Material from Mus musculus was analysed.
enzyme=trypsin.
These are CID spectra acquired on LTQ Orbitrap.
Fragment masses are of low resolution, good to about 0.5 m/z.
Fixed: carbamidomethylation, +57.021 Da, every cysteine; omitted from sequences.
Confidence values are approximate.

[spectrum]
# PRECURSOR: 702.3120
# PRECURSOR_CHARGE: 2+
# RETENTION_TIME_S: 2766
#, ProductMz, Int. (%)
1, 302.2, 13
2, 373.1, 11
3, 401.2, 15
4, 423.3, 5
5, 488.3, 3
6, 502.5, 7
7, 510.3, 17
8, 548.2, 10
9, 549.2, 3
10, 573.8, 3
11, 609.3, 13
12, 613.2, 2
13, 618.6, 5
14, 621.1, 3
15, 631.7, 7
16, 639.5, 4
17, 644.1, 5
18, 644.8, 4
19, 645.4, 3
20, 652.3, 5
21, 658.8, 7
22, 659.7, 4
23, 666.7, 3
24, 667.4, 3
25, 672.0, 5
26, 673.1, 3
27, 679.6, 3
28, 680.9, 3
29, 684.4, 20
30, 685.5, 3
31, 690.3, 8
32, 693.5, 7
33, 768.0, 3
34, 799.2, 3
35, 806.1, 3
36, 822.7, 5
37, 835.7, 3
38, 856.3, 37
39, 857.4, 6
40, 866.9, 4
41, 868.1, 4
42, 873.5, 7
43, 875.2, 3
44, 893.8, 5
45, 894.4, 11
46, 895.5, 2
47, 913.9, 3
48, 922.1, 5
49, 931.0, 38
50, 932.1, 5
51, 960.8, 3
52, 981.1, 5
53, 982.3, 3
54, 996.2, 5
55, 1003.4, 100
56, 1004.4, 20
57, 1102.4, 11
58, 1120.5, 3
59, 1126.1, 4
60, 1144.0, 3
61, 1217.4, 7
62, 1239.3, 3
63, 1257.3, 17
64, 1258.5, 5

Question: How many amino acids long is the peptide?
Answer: It has 12 residues.

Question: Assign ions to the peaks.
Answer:
  302.2 b3
  373.1 a4
  401.2 b4
  423.3 y3
  510.3 y4
  548.2 b5
  549.2 b5 iso1
  609.3 y10++
  690.3 b6-H2O
  856.3 y7
  857.4 y7 iso1
  894.4 b8
  895.5 b8 iso1
  1003.4 y8
  1004.4 y8 iso1
  1102.4 y9
  1217.4 y10
  1257.3 b11
  1258.5 b11 iso1

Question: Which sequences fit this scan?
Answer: DADVFCGESYLK (high)

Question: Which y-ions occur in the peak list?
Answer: y3, y4, y7, y8, y9 and y10.

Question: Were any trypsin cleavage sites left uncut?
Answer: No missed cleavages.

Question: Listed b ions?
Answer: b3, b4, b5, b8 and b11.

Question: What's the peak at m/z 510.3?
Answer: m/z 510.3 is identified as y4, representing the last 4 residues (SYLK), charge 1+.